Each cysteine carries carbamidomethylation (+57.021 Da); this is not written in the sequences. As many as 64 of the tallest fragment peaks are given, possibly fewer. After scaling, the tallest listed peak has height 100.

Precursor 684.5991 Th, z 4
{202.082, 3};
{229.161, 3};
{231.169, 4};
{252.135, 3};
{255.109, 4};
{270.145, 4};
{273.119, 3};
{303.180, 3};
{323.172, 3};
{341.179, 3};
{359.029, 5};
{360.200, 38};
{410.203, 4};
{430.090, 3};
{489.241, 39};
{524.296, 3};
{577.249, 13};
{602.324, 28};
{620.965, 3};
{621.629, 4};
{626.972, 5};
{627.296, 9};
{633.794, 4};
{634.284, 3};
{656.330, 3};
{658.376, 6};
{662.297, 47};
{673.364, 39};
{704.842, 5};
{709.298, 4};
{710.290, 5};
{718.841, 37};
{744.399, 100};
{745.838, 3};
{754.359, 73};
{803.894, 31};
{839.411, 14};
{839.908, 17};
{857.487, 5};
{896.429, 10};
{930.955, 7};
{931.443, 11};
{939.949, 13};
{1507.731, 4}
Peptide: AIFSAHCHNDLGLAVANSIAAIEGGAR, probability 99%
Modified residues: only the fixed ones
Error: +2.3 ppm
Protein: 2-isopropylmalate synthase (leuA, B8H607)
Protein positions: 207-233
Observed mass: 2734.367 Da
Peak assignments:
{202.082, 3} "int(NS)";
{229.161, 3} "unassigned";
{231.169, 4} "unassigned";
{252.135, 3} "unassigned";
{255.109, 4} "int(ANS-H2O)";
{270.145, 4} "unassigned";
{273.119, 3} "int(ANS)";
{303.180, 3} "y3";
{323.172, 3} "unassigned";
{341.179, 3} "unassigned";
{359.029, 5} "unassigned";
{360.200, 38} "y4";
{410.203, 4} "unassigned";
{430.090, 3} "unassigned";
{489.241, 39} "y5";
{524.296, 3} "unassigned";
{577.249, 13} "b10++";
{602.324, 28} "y6";
{620.965, 3} "unassigned";
{621.629, 4} "unassigned";
{626.972, 5} "b18+++";
{627.296, 9} "unassigned";
{633.794, 4} "b11++";
{634.284, 3} "unassigned";
{656.330, 3} "y7-NH3";
{658.376, 6} "unassigned";
{662.297, 47} "b12++";
{673.364, 39} "y7";
{704.842, 5} "unassigned";
{709.298, 4} "unassigned";
{710.290, 5} "unassigned";
{718.841, 37} "b13++";
{744.399, 100} "y8";
{745.838, 3} "b14-NH3++";
{754.359, 73} "b14++";
{803.894, 31} "b15++";
{839.411, 14} "b16++";
{839.908, 17} "b16++ isotope";
{857.487, 5} "y9";
{896.429, 10} "b17++";
{930.955, 7} "b18-H2O++";
{931.443, 11} "b18-NH3++";
{939.949, 13} "b18++";
{1507.731, 4} "b14"

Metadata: The sample is from Caulobacter vibrioides. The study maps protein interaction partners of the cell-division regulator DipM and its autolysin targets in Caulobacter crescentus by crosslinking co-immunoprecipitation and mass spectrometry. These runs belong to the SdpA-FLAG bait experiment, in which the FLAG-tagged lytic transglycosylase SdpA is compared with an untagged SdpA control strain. Enzyme: trypsin. Precursors were fragmented using HCD; instrument: Q Exactive Plus.